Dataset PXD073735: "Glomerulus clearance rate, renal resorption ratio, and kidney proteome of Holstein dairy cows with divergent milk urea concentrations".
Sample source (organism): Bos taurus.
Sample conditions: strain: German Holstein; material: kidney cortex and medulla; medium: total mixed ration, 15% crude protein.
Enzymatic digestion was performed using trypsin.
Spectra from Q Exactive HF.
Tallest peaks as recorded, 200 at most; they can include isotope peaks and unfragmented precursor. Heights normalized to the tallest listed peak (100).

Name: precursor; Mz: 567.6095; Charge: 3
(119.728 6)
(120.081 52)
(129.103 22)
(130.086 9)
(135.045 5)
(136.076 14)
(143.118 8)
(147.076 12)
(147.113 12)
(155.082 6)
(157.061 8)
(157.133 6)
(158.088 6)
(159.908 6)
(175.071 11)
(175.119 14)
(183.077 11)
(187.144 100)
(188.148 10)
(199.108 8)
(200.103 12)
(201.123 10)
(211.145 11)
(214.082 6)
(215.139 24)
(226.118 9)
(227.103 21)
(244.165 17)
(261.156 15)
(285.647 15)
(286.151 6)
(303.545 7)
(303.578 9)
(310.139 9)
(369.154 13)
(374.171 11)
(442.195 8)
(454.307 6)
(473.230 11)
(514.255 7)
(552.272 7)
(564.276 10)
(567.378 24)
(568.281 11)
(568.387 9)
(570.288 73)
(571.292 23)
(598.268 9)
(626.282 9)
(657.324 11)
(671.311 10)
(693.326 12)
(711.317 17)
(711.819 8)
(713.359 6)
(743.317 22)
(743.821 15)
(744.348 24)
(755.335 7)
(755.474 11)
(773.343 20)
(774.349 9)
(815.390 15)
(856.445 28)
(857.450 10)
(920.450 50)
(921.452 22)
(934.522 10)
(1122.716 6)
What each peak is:
ion	m/z
y1	147.113
y2	261.156
y4	473.230
y5	570.288
y5 2+	285.647
y6	657.324
y7	744.348
y8	815.390
b2	175.071
b7	626.282
b8	773.343
y1-H2O	129.103
y1-NH3	130.086
y5-H2O	552.272
b2-H2O	157.061
b3-H2O	214.082
b8-H2O	755.335
a2	147.076
GPA internal	226.118
PPD internal	310.139
PEF internal	374.171
F immonium	120.081
y5 2+ 13C	286.151
y5 13C	571.292
b8 13C	774.349
Assignment: SSGPAPEFLASSPPDNK (0.99)
Modified residues: none; Elemental formula: C74H113N19O27; Calculated mass: 1699.8053 Da; Precursor mass error: +0.8 ppm; Explained intensity: 39%; Backbone bonds with an ion: 10 of 16; Organism: Bos taurus; Observed mass: 1699.807 Da